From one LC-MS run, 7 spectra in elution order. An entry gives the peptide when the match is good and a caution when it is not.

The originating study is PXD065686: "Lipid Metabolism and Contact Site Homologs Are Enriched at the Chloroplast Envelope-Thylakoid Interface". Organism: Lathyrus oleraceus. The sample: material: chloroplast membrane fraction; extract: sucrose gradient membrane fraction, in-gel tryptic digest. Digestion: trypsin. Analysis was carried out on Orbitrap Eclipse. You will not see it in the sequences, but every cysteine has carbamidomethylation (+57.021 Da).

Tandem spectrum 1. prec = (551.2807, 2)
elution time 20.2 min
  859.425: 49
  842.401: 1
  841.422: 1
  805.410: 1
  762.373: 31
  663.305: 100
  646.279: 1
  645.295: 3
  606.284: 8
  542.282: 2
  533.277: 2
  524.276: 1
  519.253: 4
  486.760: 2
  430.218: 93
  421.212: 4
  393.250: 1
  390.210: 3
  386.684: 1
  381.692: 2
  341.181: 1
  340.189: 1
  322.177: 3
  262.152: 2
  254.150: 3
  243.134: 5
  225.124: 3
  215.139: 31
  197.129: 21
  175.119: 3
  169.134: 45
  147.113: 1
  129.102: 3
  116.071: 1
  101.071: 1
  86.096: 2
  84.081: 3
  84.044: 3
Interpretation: ELPVGSEQSR
Chance of being right: 0.99
Intensity explained: 96%
Cleavages seen: 9 of 9
Source protein: Small ribosomal subunit protein uS4c (rps4, D5MAG9)
Order not shown by the fragments: none
Annotation: Imm-E-H2O at 84.044; Imm-L/I at 86.096; Imm-Q at 101.071; int. PV-CO at 169.134; y1+ at 175.119; int. PV at 197.129; a2+ at 215.139; b2-H2O+ at 225.124; b2+ at 243.134; int. PVG at 254.150; y2+ at 262.152; b3-H2O+ at 322.177; b3+ at 340.189; int. PVGS at 341.181; y7++ at 381.692; y3+ at 390.210; y8-H2O++ at 421.212; y8++ at 430.218; y9++ at 486.760; y4+ at 519.253; y5+ at 606.284; y6-H2O+ at 645.295; y6-NH3+ at 646.279; y6+ at 663.305; y7+ at 762.373; y8-H2O+ at 841.422; y8-NH3+ at 842.401; y8+ at 859.425

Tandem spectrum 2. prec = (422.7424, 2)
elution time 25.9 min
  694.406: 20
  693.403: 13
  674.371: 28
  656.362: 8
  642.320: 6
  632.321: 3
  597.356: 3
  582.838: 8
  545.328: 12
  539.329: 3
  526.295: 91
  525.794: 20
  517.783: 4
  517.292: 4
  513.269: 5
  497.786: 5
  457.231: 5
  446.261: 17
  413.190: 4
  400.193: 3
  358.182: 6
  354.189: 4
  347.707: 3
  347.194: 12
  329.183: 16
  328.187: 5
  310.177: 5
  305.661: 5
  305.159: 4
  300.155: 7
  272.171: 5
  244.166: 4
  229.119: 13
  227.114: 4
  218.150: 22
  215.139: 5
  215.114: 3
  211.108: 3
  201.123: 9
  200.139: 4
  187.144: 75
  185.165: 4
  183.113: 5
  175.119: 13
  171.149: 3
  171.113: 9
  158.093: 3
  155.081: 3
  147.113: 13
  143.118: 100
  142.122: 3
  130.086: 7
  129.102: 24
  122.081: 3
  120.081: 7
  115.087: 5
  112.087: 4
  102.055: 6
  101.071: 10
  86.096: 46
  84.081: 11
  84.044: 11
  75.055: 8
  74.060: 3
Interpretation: GIEVVEAK
Chance of being right: 0.99
Intensity explained: 49%
Cleavages seen: 6 of 7
Source protein: Malonyl-CoA:ACP transacylase (MAT) domain-containing protein (KIW84_054376, A0A9D4WU58)
Order not shown by the fragments: G1-I2
Annotation: Imm-E-H2O at 84.044; Imm-K-NH3 at 84.081; Imm-L/I at 86.096; Imm-E at 102.055; y1-H2O+ at 129.102; y1-NH3+ at 130.086; a2+ at 143.118; y1+ at 147.113; b2+ at 171.113; y2-H2O+ at 200.139; y2-NH3+ at 201.123; y2+ at 218.150; b3+ at 300.155; int. EVV-H2O at 310.177; int. EVV at 328.187; y3-H2O+ at 329.183; y3+ at 347.194; y4+ at 446.261; int. EVVE at 457.231; y5+ at 545.328; y6-H2O+ at 656.362; y6+ at 674.371

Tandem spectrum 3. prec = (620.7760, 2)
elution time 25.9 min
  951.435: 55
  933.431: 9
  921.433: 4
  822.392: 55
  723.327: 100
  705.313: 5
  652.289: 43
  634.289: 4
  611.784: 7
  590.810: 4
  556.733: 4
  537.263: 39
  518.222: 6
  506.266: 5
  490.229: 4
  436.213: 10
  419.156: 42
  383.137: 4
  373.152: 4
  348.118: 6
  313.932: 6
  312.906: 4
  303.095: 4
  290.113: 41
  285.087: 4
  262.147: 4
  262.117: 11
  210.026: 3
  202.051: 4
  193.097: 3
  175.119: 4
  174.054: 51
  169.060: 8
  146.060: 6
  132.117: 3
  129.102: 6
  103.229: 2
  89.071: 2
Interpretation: MGTEVM[Oxidation]LCQR
Chance of being right: 0.80
Annotation: y1+ at 175.119; a3+ at 262.117; b3+ at 290.113; b4+ at 419.156; a5+ at 490.229; b5+ at 518.222; parent-H2O++ at 611.784; y5+ at 723.327; y6+ at 822.392; y7-H2O+ at 933.431; y7+ at 951.435

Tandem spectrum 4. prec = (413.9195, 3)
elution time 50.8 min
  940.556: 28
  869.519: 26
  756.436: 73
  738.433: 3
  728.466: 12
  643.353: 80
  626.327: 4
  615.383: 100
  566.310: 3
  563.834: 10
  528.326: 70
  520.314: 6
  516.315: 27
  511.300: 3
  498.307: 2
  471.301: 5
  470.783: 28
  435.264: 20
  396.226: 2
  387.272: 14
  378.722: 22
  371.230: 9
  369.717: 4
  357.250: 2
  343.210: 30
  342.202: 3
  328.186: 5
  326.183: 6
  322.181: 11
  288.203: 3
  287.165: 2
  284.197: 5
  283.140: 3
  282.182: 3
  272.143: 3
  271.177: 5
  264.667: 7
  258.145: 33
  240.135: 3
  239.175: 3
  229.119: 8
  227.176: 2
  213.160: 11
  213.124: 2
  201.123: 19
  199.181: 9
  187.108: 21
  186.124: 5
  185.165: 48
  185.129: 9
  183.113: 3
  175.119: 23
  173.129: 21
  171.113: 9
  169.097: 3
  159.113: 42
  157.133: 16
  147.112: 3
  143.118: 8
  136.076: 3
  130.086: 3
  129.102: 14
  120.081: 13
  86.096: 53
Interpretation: ISVALLDGKPAR
Chance of being right: 0.99
Intensity explained: 72%
Cleavages seen: 10 of 11
Source protein: Obg-like ATPase 1 (KIW84_044067, A0A9D5ASJ5)
Order not shown by the fragments: P10-A11
Annotation: Imm-L/I at 86.096; int. VA-CO at 143.118; int. AL-CO at 157.133; int. SV-CO at 159.113; int. PA at 169.097; int. VA at 171.113; a2+ at 173.129; y1+ at 175.119; b2-H2O+ at 183.113; int. AL at 185.129; int. GK at 186.124; int. SV at 187.108; int. LL-CO at 199.181; b2+ at 201.123; int. LL at 227.176; int. LD at 229.119; int. SVA-H2O at 240.135; int. SVA at 258.145; y5++ at 264.667; b3-H2O+ at 282.182; int. VAL at 284.197; y6++ at 322.181; y3-NH3+ at 326.183; int. LLD at 342.202; y3+ at 343.210; y7-H2O++ at 369.717; b4+ at 371.230; y7++ at 378.722; y8++ at 435.264; y9++ at 470.783; y4+ at 471.301; y5-NH3+ at 511.300; y10++ at 520.314; y5+ at 528.326; y11++ at 563.834; y6-NH3+ at 626.327; y6+ at 643.353; y7-H2O+ at 738.433; y7+ at 756.436; y8+ at 869.519; y9+ at 940.556
Looks chimeric with: VIVEVLR, 2+, precursor 414.27. Ions: b2+ at 213.160; y2+ at 288.203; y3+ at 387.272; y4+ at 516.315; y5+ at 615.383; y6+ at 728.466

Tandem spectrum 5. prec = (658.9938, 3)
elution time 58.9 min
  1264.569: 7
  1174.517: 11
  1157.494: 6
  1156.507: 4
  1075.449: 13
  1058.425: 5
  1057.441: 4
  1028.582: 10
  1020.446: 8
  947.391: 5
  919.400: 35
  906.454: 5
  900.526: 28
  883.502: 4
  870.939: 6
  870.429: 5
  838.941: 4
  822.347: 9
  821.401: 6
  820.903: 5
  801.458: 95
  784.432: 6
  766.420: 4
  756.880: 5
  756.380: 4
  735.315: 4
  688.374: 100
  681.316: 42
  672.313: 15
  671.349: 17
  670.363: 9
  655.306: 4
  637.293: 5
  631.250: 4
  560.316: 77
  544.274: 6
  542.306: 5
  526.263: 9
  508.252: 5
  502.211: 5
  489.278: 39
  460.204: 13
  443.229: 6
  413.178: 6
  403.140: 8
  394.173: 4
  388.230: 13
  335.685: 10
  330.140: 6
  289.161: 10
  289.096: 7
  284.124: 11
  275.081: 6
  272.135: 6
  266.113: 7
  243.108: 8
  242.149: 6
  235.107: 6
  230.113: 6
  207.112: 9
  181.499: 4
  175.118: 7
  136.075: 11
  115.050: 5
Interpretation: GGQSTLENCQVLQATVNR
Chance of being right: 0.99
Intensity explained: 73%
Cleavages seen: 13 of 17
Source protein: HNH nuclease domain-containing protein (KIW84_041654, A0A9D5ALM9)
Order not shown by the fragments: T5-L6, E7-C9
Annotation: b2+ at 115.050; y1+ at 175.118; int. LQ at 242.149; b3+ at 243.108; y2-NH3+ at 272.135; int. NC at 275.081; int. CQ at 289.096; y2+ at 289.161; b4+ at 330.140; y6-H2O++ at 335.685; y3+ at 388.230; int. NCQ at 403.140; b5-H2O+ at 413.178; y4+ at 489.278; int. NCQV at 502.211; b6-H2O+ at 526.263; y5-H2O+ at 542.306; b6+ at 544.274; y5+ at 560.316; b7-H2O+ at 655.306; y6-H2O+ at 670.363; y6-NH3+ at 671.349; y6+ at 688.374; y7-NH3+ at 784.432; y7+ at 801.458; y8-NH3+ at 883.502; y8+ at 900.526; a9+ at 919.400; b9+ at 947.391; y9+ at 1028.582; b10-H2O+ at 1057.441; b10-NH3+ at 1058.425; b10+ at 1075.449; b11-H2O+ at 1156.507; b11-NH3+ at 1157.494; b11+ at 1174.517

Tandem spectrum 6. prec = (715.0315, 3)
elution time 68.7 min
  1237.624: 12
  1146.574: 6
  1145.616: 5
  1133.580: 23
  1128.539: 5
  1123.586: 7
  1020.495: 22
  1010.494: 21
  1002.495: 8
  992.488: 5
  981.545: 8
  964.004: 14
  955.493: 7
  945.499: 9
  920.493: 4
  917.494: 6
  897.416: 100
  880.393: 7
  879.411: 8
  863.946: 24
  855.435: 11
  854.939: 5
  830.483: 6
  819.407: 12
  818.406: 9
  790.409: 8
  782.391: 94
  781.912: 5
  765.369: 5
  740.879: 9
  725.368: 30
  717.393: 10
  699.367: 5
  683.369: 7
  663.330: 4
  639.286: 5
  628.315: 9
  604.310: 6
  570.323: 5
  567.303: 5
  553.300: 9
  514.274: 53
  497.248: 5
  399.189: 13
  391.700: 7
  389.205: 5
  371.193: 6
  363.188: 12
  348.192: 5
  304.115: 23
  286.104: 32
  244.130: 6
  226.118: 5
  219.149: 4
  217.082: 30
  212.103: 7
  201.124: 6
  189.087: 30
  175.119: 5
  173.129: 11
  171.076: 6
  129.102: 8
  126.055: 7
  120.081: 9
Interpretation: SESIFVDKNLIDGPNPNQR
Chance of being right: 0.99
Intensity explained: 81%
Cleavages seen: 15 of 18
Source protein: Translocase of chloroplast 34 (TOC34, Q41009)
Order not shown by the fragments: S1-E2, I4-F5, N17-Q18
Annotation: Imm-F at 120.081; int. SI-CO at 173.129; y1+ at 175.119; a2+ at 189.087; int. SI at 201.124; int. PN at 212.103; b2+ at 217.082; int. DK at 244.130; b3-H2O+ at 286.104; b3+ at 304.115; int. SIF at 348.192; y6++ at 363.188; y7++ at 391.700; b4-H2O+ at 399.189; y4-NH3+ at 497.248; y4+ at 514.274; b10++ at 567.303; y5+ at 628.315; b6+ at 663.330; y12++ at 683.369; y6+ at 725.368; y13++ at 740.879; y7-NH3+ at 765.369; y7+ at 782.391; y14++ at 790.409; b16-H2O++ at 854.939; b16++ at 863.946; y8-H2O+ at 879.411; y8-NH3+ at 880.393; y8+ at 897.416; y16++ at 920.493; y17-NH3++ at 955.493; y17++ at 964.004; y9-H2O+ at 992.488; b9-H2O+ at 1002.495; y9+ at 1010.494; b9+ at 1020.495; y10+ at 1123.586; b10+ at 1133.580; y11+ at 1237.624

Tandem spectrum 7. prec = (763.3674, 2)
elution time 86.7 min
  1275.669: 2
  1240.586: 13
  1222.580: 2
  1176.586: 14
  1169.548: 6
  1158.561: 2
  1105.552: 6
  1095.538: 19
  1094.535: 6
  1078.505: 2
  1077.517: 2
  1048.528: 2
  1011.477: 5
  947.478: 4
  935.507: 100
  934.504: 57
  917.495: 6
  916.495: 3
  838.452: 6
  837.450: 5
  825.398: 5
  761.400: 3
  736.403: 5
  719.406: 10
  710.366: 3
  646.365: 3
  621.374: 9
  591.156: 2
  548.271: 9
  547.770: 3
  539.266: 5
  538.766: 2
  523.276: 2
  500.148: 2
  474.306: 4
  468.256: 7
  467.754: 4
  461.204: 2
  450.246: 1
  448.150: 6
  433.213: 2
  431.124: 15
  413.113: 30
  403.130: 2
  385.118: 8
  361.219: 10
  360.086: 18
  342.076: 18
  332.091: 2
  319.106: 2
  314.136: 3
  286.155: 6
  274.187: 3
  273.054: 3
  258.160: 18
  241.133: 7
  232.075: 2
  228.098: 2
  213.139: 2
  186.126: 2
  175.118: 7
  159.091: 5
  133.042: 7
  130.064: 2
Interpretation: WVAGTWDLM[Oxidation]QFR
Chance of being right: 0.90
Intensity explained: 20%
Cleavages seen: 7 of 11
Source protein: Uncharacterized protein (KIW84_042323, A0A9D4XFB2)
Order not shown by the fragments: W1-V2, G4-T5, L8-M9, Q10-F11
Annotation: Imm-W at 159.091; y1+ at 175.118; a2+ at 258.160; b2+ at 286.155; y3-NH3+ at 433.213; y3+ at 450.246; y5-CH4SO+ at 646.365; y5+ at 710.366; y6-CH4SO+ at 761.400; y6+ at 825.398; y7-CH4SO+ at 947.478; y7+ at 1011.477; y8-CH4SO+ at 1048.528; y9-CH4SO+ at 1105.552; y9+ at 1169.548; y10-CH4SO+ at 1176.586; y10-H2O+ at 1222.580; y10+ at 1240.586